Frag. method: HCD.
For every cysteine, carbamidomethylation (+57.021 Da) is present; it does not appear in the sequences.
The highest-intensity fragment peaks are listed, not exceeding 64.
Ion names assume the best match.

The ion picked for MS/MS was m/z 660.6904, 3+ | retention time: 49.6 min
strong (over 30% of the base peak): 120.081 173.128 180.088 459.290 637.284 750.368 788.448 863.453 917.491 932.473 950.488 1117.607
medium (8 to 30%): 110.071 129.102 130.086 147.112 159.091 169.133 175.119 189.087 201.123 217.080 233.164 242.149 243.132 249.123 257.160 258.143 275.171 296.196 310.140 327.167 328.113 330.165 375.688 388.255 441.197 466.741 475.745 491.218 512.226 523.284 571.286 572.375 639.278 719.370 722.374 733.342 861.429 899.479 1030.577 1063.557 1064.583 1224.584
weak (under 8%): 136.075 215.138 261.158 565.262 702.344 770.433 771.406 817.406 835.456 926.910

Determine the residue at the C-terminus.
K, that is, lysine.

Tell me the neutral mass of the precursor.
Neutral mass = 3 × (m/z − 1.00728) = 1979.049 Da.

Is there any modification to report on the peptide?
Yes, the peptide carries acetylation on the N-terminus.

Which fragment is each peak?
y1 +K 147.11 | y2 +Q 275.17 | y3 +L 388.26 | y4 +A 459.29 | y5 +L 572.38 | y7 +ES 788.45 | y8 +E 917.49 | y9 +I 1030.58 | y10 +S 1117.61 | b8(2+) 475.75 | b9 +I 1063.56 | y1-18 129.10 | y1-17 130.09 | y2-18 257.16 | y2-17 258.14 | y7-18 770.43 | y8-18 899.48 | b5-18(2+) 310.14 | b8-18 932.47 | b8-18(2+) 466.74 | int LS-28 173.13 | int ES-28 189.09 | int LS 201.12 | int IE-28 215.14 | int ES 217.08 | int QL 242.15 | int IE 243.13 | int PTQ 327.17 | int SIE 330.17 | immonium H 110.07

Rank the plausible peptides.
(ac)-HMPTQLLSIEESLALQK
Chance of being right: 90%
Runners-up: n/a

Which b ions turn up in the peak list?
b8 and b9.

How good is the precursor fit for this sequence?
Referenced to the computed m/z of 660.6872, the error is +4.8 ppm.

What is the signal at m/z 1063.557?
The peak at m/z 1063.557 belongs to b9, i.e. the first 9 residues (HMPTQLLSI), charge 1+.